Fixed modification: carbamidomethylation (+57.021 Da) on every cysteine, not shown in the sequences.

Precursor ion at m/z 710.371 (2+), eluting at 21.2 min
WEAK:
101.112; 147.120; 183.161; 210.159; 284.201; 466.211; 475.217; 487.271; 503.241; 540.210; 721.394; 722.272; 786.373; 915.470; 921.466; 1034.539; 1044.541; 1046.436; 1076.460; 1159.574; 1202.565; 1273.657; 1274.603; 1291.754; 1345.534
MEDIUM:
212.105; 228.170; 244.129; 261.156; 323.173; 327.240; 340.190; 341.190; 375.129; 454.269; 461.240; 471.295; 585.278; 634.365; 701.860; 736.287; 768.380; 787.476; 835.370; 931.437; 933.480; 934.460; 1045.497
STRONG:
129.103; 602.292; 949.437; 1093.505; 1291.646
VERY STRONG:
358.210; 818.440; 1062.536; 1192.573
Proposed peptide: KVVCDPSYLPNK
Certainty: very strong
Chemical formula: C63H102N16O19S | Calculated mass: 1418.7228 Da | Share of listed intensity explained: 86% | Cleavages seen: 10 of 11 | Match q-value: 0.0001 | Observed mass: 1418.727 Da
Matched peaks: 261.156 = y2, 358.210 = y3, 471.295 = y4, 634.365 = y5, 721.394 = y6, 818.440 = y7, 933.480 = y8, 1093.505 = y9, 1192.573 = y10, 1291.646 = y11, 228.170 = b2, 327.240 = b3, 487.271 = b4, 602.292 = b5, 786.373 = b7, 949.437 = b8, 475.217 = b8(2+), 1062.536 = b9, 1159.574 = b10, 129.103 = y1-18, 244.129 = y2-17, 454.269 = y4-17, 915.470 = y8-18, 1076.460 = y9-17, 1274.603 = y11-17, 210.159 = b2-18, 585.278 = b5-17, 768.380 = b7-18, 931.437 = b8-18, 1045.497 = b9-17, 1034.539 = a9, 701.860 = parent-17(2+), 212.105 = internal-PN, 461.240 = internal-PSYL

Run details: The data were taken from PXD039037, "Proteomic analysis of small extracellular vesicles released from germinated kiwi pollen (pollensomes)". Derived from Actinidia chinensis. Experimental condition: material: extracellular vesicles from pollen; treatment: germinated pollen; medium: germination medium (10% sucrose, boric acid, calcium nitrate). The sample was digested using trypsin. The instrument in this experiment was TripleTOF 6600.